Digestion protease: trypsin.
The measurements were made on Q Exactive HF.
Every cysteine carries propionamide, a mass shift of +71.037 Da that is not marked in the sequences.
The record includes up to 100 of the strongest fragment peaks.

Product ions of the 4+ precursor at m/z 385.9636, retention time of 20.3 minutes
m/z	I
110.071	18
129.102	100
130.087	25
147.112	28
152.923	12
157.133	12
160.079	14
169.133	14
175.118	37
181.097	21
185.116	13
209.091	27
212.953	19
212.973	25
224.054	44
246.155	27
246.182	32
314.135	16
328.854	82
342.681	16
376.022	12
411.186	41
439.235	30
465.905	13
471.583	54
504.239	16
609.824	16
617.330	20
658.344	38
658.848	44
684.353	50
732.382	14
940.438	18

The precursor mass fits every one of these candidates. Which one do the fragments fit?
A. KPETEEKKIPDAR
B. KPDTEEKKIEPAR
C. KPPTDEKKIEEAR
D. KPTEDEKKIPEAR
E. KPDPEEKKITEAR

Pick C, KPPTDEKKIEEAR. Matched b and y fragment ions: 6 for A, 5 for B, 8 for C, 5 for D and 5 for E.

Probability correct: 99%
Peaks accounted for: y1 (175.118) | y2 (246.155) | internal-PTD (314.135) | internal-PPTD (411.186) | y11^3 (439.235) | y12^3 (471.583) | y4 (504.239) | y10^2 (609.824) | y5 (617.330) | y11^2 (658.344) | y11^2 isotope (658.848)